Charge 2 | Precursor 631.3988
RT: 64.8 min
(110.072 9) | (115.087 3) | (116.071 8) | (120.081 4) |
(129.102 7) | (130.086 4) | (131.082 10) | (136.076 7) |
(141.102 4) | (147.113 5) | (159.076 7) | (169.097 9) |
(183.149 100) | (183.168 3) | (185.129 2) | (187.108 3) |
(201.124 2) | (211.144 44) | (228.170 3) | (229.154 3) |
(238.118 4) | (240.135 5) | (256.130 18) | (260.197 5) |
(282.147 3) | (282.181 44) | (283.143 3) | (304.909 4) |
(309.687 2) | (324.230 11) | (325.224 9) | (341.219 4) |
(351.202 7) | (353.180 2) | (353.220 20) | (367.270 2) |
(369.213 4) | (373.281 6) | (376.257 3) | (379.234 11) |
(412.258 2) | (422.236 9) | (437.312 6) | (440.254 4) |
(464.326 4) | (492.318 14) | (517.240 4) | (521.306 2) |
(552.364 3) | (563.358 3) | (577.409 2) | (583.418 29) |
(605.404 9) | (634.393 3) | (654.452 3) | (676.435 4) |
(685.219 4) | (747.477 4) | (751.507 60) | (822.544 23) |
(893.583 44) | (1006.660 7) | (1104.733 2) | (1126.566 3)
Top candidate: PASLALAPAPLIK, 95%
Modifications: none | Chemical formula: C60H104N14O15 | Theoretical neutral mass: 1260.7806 Da | Mass error: +2.0 ppm | Matched intensity: 42% | Backbone bonds with an ion: 7 of 12 | Source protein: Uncharacterized protein (HERILL_LOCUS5641, A0A7R8UKQ7) | Protein positions: 57-69
Assigned peaks:
| m/z | ion |
|---|---|
| 893.583 | y9 |
| 282.181 | internal-LAP |
| 822.544 | y8 |
| 353.220 | internal-ALAP |
| 256.130 | b3 |
| 492.318 | internal-PAPLI |
| 379.234 | internal-PAPL |
| 324.230 | internal-PLI |
| 422.236 | b5-H2O |
| 169.097 | b2 |
| 1006.660 | y10 |
| 351.202 | b4-H2O |
| 129.102 | y1-H2O |
| 373.281 | y3 |
| 147.113 | y1 |
| 260.197 | y2 |
| 240.135 | internal-APA |
| 369.213 | b4 |
| 238.118 | b3-H2O |
| 440.254 | b5 |
| 341.219 | a4 |
| 130.086 | y1-NH3 |
| 141.102 | a2 |
| 412.258 | a5 |

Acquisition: The sample derives from Hermetia illucens. The study looks for antimicrobial peptides that black soldier fly larvae make when challenged with the sulfate-reducing bacterium Desulfovibrio vulgaris. Fifth-instar larvae injected with D. vulgaris were compared with untreated control larvae by peptidomics, and upregulated peptides were screened as antimicrobial candidates. Sample details: material: whole larvae; time: fifth-instar larvae, 24 h after challenge; treatment: untreated control; extract: 8 M urea lysate, ultrafiltration filtrate (peptides). A protease was not used on the sample before the peptides were measured. MS2 spectra: HCD, acquired on Q Exactive HF-X.